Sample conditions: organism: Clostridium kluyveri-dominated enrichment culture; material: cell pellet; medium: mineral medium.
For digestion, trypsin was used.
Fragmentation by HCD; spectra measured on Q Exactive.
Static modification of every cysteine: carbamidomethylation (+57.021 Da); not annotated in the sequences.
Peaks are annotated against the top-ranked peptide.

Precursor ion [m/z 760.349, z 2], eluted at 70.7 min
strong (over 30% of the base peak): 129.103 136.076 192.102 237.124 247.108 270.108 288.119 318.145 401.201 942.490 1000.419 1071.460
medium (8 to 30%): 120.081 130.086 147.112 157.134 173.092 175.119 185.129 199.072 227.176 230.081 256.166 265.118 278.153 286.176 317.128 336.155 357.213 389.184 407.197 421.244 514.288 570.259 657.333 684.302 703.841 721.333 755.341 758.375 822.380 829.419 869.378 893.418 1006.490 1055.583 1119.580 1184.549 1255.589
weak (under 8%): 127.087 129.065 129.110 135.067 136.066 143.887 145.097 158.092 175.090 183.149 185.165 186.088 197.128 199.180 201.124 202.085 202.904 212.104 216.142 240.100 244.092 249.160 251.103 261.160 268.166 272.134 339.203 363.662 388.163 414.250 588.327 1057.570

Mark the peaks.
y1 at 147.11; y2 at 278.15; y3 at 407.20; y4 at 570.26; y5 at 684.30; y6 at 755.34; y7 at 869.38; y8 at 1000.42; y9 at 1071.46; y10 at 1184.55; y11 at 1255.59; b2 at 265.12; b3 at 336.16; y1-H2O at 129.10; y1-NH3 at 130.09; y3-H2O at 389.18; b2-H2O at 247.11; b3-H2O at 318.15; a2 at 237.12; int. TA-CO at 145.10; int. AL-CO at 157.13; int. NA-CO at 158.09; int. TA at 173.09; int. AL at 185.13; int. NA at 186.09; int. ALA at 256.17; int. TAL-H2O at 268.17; int. TAL at 286.18; int. AMN at 317.13; int. TALA at 357.21; int. AMNA at 388.16; imm Y at 136.08

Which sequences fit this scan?
* YTALAMNANYEMK - 0.99

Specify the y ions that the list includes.
y1, y2, y3, y4, y5, y6, y7, y8, y9, y10 and y11.

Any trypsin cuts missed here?
There are none.

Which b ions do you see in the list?
b2 and b3.